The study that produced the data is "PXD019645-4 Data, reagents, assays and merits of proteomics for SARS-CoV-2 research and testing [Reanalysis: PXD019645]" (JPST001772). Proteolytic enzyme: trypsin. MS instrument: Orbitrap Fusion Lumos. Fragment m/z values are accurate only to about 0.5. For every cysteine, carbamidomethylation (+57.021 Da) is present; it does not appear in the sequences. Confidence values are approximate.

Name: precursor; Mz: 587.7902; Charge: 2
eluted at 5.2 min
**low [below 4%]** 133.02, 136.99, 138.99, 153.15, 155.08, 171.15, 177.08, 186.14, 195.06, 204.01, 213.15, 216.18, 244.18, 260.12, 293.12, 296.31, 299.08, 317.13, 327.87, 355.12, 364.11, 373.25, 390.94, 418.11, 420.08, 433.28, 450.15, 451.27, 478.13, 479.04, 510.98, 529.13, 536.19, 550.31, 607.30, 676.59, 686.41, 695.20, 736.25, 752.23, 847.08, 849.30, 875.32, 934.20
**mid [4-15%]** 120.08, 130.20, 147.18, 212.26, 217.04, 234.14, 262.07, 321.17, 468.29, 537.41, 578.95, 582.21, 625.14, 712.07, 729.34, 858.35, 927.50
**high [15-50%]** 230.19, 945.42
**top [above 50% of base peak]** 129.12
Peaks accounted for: 120.08: F immonium; 129.12: y1-H2O; 147.18: y1; 212.26: b2-H2O; 216.18: y2-H2O; 217.04: y2-NH3; 230.19: b2; 234.14: y2; 299.08: b3-H2O; 317.13: b3; 321.17: y3; 450.15: y4-H2O; 451.27: y4-NH3; 468.29: y4; 537.41: y9++; 578.95: p-H2O++; 582.21: y5; 729.34: y6; 858.35: y7; 927.50: y8-H2O; 945.42: y8
Likeliest peptide: TKSEFNFSSK
ID confidence: 99%
Modifications: none
Mass error: -0.6 ppm
Observed mass: 1173.566 Da
Order not shown by the fragments: none